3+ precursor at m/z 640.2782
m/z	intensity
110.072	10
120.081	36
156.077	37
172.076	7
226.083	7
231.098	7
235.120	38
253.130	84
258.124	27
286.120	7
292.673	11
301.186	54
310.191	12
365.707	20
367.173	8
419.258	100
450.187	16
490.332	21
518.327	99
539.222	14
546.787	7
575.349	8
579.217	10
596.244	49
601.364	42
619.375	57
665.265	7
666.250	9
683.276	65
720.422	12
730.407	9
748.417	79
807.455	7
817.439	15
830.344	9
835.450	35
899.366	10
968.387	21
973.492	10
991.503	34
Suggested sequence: (+304.21)-NVTESSS(+79.97)FSGGDNPH
Confidence: 0.85
Next best: (+304.21)-NVTESS(+79.97)SFSGGDNPH (prob. 0.10)
Positional isomers that this scan does not fully resolve.
Chemical formula: C70[13C]7H117N20[15N]2O33P
Calculated mass: 1917.8067 Da
Bond coverage: 12 of 14
Protein match: Myelin-associated glycoprotein (Mag, P20917)
Position in protein: 541-555
Measured neutral mass: 1917.813 Da
Residues whose order the peaks leave open: S6-S7, G11-D12
Ions assigned for the first candidate:
- 419.258: b1+
- 518.327: b2+
- 253.130: y2+
- 748.417: b4+
- 683.276: y7+
- 619.375: b3+
- 596.244: y6+
- 601.364: b3-H2O+
- 235.120: y2-H2O+
- 156.077: y1+
- 120.081: immonium F
- 835.450: b5+
- 991.503: b7-H3PO4+
- 490.332: a2+
- 450.187: y9-H3PO4++
- 817.439: b5-H2O+
- 539.222: y5+
- 720.422: a4+
- 899.366: y9-H3PO4+
- 110.072: immonium H
- 579.217: y6-NH3+
- 830.344: y8+
- 666.250: y7-NH3+
- 730.407: b4-H2O+
- 367.173: y3+
- 807.455: a5+
- 665.265: y7-H2O+
- 231.098: internal-TE

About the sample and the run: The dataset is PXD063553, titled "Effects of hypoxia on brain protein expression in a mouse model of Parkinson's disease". Taxonomy: Mus musculus. Recorded for this sample: strain: C57BL/6J; material: substantia nigra; extract: phosphopeptide enrichment (Fe-NTA); method: TMTpro multiplex, Orbitrap LC-MS/MS; mixed conditions: alpha-synuclein monomer or preformed fibril injection, normoxia (21% oxygen) or hypoxia (11% oxygen). The protein sample was treated with trypsin for digestion. Fragmented by HCD.